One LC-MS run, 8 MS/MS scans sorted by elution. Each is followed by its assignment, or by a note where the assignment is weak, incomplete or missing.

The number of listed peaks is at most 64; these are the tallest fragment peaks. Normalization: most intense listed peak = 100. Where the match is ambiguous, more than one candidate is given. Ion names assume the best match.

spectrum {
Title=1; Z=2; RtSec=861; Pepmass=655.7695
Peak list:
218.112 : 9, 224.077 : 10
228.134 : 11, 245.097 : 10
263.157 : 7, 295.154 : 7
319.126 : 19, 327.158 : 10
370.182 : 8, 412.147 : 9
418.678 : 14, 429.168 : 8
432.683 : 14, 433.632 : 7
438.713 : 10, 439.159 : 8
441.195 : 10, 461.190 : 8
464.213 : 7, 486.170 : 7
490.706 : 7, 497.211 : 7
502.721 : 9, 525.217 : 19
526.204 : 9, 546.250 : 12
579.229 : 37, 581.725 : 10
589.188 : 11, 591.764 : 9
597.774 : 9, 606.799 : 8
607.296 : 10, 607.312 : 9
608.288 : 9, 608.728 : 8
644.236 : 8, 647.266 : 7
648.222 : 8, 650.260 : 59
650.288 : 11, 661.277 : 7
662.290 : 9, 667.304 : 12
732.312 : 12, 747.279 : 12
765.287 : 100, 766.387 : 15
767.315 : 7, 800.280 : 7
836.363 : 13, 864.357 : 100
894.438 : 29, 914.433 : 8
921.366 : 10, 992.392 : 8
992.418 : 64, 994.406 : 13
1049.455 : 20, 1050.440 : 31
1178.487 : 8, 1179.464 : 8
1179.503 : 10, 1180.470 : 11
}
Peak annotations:
  319.126 y3 +GEN
  546.250 y5 +VQ
  661.277 y6 +D
  732.312 y7 +A
  579.229 b5
  650.260 b6 +A
  765.287 b7 +D
  864.357 b8 +V
  432.683 b8(2+)
  992.418 b9 +Q
  1049.455 b10 +G
  525.217 b10(2+)
  1178.487 b11 +E
  429.168 y4-H2O
  667.304 b7-H3PO4
  747.279 b7-H2O
  766.387 b8-H3PO4
  894.438 b9-H3PO4
  836.363 a8
  647.266 precursor-NH3(2+)
  228.134 int(VQ)
Call: RSS(+79.97)PAADVQGEN
Certainty: 80%
Runners-up: RS(+79.97)SPAADVQGEN (confidence 20%)
Positional isomers that this scan does not fully resolve.

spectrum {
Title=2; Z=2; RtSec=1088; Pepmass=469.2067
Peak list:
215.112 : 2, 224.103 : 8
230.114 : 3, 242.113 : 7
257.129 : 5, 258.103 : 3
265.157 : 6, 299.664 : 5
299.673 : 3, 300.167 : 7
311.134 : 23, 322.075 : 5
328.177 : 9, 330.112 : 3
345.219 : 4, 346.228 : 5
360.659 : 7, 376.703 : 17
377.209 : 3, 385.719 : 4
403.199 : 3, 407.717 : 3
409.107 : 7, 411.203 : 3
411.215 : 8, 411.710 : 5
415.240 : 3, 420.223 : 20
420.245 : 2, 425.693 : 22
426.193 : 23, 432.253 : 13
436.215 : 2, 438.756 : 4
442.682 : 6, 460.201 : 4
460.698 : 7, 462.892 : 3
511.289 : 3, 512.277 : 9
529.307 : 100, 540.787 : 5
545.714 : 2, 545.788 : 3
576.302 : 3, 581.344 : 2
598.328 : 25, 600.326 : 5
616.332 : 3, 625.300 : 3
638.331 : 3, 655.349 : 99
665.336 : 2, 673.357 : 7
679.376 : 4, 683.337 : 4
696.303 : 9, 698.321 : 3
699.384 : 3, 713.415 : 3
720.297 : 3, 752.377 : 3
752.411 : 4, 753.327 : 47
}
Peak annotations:
  345.219 y3 +LGR
  432.253 y4 +S
  529.307 y5 +P
  265.157 y5(2+)
  696.303 y6 +S(+79.97)
  753.327 y7 +G
  425.693 y8(2+) +P
  242.113 b3 +SPG
  409.107 b4 +S(+79.97)
  215.112 y2-NH3
  512.277 y5-NH3
  598.328 y6-H3PO4
  655.349 y7-H3PO4
  328.177 y7-H3PO4(2+)
  752.411 y8-H3PO4
  376.703 y8-H3PO4(2+)
  224.103 b3-H2O
  311.134 b4-H3PO4
  420.223 precursor-H3PO4(2+)
  460.201 precursor-H2O(2+)
  460.698 precursor-NH3(2+)
  426.193 y8(2+) M+1
Call: SPGS(+79.97)PSLGR
Certainty: 99%
Runners-up: nothing close
Formula: C35H61N12O16P
Calculated mass: 936.4066 Da
Cleavage: one end was not made by the enzyme

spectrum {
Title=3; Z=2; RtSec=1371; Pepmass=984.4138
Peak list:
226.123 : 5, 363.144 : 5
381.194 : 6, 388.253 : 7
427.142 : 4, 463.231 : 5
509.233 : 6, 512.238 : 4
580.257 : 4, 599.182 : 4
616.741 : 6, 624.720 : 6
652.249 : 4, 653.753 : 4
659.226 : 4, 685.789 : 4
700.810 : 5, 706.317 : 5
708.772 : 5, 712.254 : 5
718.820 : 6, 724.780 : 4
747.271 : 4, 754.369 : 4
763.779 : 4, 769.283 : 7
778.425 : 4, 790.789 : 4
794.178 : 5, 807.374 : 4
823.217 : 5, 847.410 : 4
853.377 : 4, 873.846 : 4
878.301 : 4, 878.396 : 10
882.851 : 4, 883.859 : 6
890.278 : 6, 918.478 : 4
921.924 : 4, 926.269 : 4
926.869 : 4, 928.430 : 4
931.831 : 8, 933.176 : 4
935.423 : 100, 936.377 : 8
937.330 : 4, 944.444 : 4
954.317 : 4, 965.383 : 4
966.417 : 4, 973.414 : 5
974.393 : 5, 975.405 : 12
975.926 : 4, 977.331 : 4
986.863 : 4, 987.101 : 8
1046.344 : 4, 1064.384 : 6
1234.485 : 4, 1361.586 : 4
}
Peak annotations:
  388.253 y4
  509.233 b5
  853.377 b9
  685.789 y14-H2O(2+)
  926.869 y19-H2O(2+)
  706.317 b8-H2O
  965.383 b10-NH3
  935.423 precursor-H3PO4(2+)
  975.405 precursor-H2O(2+)
Call: PPGQEAGSEEEGSS(+79.97)ASGLAK
Certainty: 20%
Runners-up: PPGQEAGSEEEGS(+79.97)SASGLAK (confidence 20%); PPGQEAGSEEEGSSAS(+79.97)GLAK (confidence 15%)
Positional isomers that this scan does not fully resolve.

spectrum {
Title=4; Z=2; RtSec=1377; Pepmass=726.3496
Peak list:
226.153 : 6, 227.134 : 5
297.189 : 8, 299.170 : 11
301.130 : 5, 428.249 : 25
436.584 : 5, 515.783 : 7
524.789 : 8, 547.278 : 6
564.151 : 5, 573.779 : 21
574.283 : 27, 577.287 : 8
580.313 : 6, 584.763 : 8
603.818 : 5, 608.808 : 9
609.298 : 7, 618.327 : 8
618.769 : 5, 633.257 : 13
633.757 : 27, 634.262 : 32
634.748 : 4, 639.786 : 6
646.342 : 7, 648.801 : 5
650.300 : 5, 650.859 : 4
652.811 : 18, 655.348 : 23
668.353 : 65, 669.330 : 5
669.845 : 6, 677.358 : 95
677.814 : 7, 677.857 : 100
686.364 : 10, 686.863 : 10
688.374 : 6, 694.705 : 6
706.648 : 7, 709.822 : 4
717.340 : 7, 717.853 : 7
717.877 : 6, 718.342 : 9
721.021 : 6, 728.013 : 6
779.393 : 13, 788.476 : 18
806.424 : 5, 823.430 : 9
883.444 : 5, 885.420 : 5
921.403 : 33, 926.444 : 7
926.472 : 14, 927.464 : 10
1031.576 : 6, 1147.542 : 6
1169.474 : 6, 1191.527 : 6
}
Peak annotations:
  428.249 y4
  921.403 y8
  573.779 y10(2+) +PK
  609.298 y11(2+) +A
  652.811 y12(2+) +S
  226.153 y2-H2O
  823.430 y8-H3PO4
  524.789 y10-H3PO4(2+)
  926.472 b9-H3PO4
  677.358 precursor-H3PO4(2+)
  717.340 precursor-H2O(2+)
  297.189 int(APK)
  574.283 y10(2+) M+1
  677.857 precursor-H3PO4(2+) M+1
Call: FSAPKPQTS(+79.97)PSPK
Certainty: 80%
Runners-up: FSAPKPQT(+79.97)SPSPK (confidence 10%)
Positional isomers that this scan does not fully resolve.

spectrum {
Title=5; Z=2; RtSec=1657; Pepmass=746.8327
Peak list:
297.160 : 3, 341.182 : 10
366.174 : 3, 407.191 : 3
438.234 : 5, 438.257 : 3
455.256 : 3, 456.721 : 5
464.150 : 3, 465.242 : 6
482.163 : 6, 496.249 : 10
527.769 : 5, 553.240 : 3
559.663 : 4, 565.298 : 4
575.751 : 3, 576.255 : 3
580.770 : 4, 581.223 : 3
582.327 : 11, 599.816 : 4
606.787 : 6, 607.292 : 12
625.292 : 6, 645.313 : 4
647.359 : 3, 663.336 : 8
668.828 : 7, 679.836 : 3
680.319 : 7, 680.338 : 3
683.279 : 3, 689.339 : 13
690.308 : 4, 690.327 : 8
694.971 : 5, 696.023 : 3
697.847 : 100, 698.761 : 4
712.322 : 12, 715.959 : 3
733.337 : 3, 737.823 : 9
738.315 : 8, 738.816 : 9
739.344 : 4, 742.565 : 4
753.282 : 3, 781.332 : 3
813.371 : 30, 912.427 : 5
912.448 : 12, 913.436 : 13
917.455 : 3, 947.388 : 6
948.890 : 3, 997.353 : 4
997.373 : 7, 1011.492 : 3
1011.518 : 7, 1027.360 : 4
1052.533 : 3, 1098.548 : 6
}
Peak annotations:
  496.249 y4
  625.292 y5 +E
  712.322 y6 +S
  813.371 y7 +T
  407.191 y7(2+)
  912.448 y8 +V
  456.721 y8(2+)
  1011.518 y9 +V
  1098.548 y10 +S
  606.787 y11(2+) +N
  663.336 y12(2+) +L
  482.163 b4
  581.223 b5 +V
  607.292 y5-H2O
  297.160 b3-H3PO4
  464.150 b4-H2O
  582.327 b6-H3PO4
  553.240 a5
  697.847 precursor-H3PO4(2+)
  737.823 precursor-H2O(2+)
  738.315 precursor-NH3(2+)
  341.182 int(PDK)
  738.816 precursor-NH3(2+) M+1
Call: S(+79.97)LNSVVTSEPDKH
Certainty: 99%
Runners-up: nothing close
Formula: C59H98N17O26P
Calculated mass: 1491.6607 Da
Cleavage: one end was not made by the enzyme

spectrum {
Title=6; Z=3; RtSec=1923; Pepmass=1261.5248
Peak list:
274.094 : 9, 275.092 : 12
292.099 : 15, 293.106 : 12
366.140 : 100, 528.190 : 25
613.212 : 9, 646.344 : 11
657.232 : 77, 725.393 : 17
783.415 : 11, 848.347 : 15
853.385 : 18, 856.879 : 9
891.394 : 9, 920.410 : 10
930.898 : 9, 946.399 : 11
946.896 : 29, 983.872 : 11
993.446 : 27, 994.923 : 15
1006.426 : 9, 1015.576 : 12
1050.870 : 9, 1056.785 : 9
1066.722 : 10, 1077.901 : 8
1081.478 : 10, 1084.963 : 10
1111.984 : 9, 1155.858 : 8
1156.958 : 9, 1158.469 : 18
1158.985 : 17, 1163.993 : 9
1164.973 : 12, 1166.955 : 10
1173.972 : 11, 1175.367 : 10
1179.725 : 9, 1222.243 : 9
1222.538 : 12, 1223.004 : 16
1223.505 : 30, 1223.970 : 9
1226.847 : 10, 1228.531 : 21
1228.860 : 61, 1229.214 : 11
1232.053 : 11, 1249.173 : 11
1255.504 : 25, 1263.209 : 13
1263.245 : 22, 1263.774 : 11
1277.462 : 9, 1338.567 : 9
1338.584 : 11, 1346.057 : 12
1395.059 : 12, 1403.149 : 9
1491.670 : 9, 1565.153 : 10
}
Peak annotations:
  725.393 y7
  993.446 y9 +TS(+79.97)
  783.415 b7
  1158.469 b20(2+)
  1223.004 b21(2+) +E
  1163.993 y21-H3PO4(2+)
  1338.584 b12-H2O
  1084.963 b19-H2O(2+)
  1223.505 b21(2+) M+1
Call: IKEEPVSEEGEEDEEQEAEEEPMDTS(+79.97)PSGLHSK with an M+2 precursor
Certainty: 55%
Runners-up: nothing close

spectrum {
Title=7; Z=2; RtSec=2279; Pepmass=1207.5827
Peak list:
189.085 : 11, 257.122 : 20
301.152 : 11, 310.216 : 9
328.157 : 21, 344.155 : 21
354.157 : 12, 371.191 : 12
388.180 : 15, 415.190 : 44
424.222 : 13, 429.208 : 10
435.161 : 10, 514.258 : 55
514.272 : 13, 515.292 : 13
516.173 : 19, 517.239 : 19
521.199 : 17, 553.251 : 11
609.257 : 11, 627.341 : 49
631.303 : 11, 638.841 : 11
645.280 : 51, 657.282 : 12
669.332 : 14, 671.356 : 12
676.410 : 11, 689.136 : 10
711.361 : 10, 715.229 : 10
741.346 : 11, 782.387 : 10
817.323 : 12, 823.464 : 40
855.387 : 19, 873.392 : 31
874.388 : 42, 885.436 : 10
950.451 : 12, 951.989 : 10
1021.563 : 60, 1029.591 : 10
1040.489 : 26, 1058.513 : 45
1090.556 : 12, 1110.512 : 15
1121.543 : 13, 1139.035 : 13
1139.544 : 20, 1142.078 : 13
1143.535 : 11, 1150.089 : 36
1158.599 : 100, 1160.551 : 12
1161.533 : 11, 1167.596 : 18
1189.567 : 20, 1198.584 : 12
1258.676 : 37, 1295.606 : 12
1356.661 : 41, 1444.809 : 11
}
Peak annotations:
  257.122 y2 +HT
  344.155 y3 +S
  415.190 y4 +A
  514.258 y5 +V
  627.341 y6 +I
  823.464 y8 +PV
  1021.563 y10 +PT
  1356.661 y13 +PAS(+79.97)
  885.436 y17(2+)
  189.085 b2 +ST
  388.180 b4 +AQ
  645.280 b6 +QE
  873.392 b8 +LD
  1058.513 b10 +GK
  1258.676 y13-H3PO4
  741.346 b7-NH3
  855.387 b8-H2O
  1040.489 b10-H2O
  1295.606 b13-H3PO4
  1139.035 b22-H2O(2+)
  1139.544 b22-NH3(2+)
  1158.599 precursor-H3PO4(2+)
  1198.584 precursor-H2O(2+)
  328.157 int(AQQ)
  371.191 int(QEL)
  429.208 int(TAQQ)
Call: STAQQELDGKPAS(+79.97)PTPVIVASHT
Certainty: 99%
Runners-up: nothing close
Formula: C100H165N28O39P
Calculated mass: 2413.1526 Da
Cleavage: one end was not made by the enzyme

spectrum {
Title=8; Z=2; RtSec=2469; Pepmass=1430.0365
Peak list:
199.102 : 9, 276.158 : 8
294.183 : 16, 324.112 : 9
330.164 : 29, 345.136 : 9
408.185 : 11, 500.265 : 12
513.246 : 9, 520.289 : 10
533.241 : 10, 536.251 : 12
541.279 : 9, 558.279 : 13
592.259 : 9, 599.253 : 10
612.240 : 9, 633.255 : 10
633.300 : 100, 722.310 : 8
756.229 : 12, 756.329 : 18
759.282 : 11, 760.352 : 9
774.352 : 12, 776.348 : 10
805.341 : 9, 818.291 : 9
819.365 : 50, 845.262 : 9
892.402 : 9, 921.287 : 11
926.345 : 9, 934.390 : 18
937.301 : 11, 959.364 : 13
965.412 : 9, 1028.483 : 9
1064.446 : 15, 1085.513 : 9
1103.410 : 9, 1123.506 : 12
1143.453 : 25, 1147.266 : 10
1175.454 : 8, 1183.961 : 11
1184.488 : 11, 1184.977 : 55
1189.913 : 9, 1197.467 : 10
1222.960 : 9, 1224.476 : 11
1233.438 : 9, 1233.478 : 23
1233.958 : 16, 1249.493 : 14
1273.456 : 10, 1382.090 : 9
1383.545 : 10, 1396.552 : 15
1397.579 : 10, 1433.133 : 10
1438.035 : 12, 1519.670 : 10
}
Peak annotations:
  408.185 y3 +TC(+57.02)K
  536.251 y4 +Q
  633.300 y5 +P
  819.365 y7 +GE
  934.390 y8 +D
  1249.493 y11 +DAE
  1396.552 y12 +F
  330.164 b3 +LDT
  558.279 b5 +VE
  774.352 b7 +SE
  756.329 b7-H2O
Call: LDTVESES(+79.97)DDEYFDAEDGEPQTC(+57.02)K
Certainty: 60%
Runners-up: LDTVES(+79.97)ESDDEYFDAEDGEPQTC(+57.02)K (confidence 20%); LDTVESESDDEY(+79.97)FDAEDGEPQTC(+57.02)K (confidence 5%)
Positional isomers that this scan does not fully resolve.

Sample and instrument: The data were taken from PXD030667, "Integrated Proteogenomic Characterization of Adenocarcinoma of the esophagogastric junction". The biological material was derived from Homo sapiens. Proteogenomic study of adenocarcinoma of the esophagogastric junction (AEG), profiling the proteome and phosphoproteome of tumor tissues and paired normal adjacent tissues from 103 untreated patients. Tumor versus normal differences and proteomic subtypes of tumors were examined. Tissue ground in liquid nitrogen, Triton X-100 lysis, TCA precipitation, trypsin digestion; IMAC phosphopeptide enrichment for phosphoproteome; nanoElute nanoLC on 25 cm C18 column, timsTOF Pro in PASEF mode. The protein sample was treated with trypsin for digestion.